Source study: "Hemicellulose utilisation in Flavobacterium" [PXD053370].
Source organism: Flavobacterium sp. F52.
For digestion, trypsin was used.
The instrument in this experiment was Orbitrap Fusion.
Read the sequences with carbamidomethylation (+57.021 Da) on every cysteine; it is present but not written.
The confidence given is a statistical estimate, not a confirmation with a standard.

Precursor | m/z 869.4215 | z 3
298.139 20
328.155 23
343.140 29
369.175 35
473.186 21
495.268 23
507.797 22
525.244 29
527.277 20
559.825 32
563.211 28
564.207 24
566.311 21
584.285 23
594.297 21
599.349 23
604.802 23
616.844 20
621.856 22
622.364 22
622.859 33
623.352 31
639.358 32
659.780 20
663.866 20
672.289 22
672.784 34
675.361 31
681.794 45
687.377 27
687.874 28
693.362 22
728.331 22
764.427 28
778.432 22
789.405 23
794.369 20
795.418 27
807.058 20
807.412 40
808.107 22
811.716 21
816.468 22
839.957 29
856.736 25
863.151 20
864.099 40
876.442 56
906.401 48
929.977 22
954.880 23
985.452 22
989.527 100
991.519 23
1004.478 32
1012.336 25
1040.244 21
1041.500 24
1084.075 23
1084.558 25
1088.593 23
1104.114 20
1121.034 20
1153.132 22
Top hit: GVPAEALGGFADMMNGVISNLSQEAK
Probability correct: 60%
Not ruled out: n/a
Measured neutral mass: 2605.243 Da
Identified fragments: 495.268 y9++, 675.361 y6, 789.405 y7, 876.442 y8, 989.527 y9, 1041.500 y20++, 1088.593 y10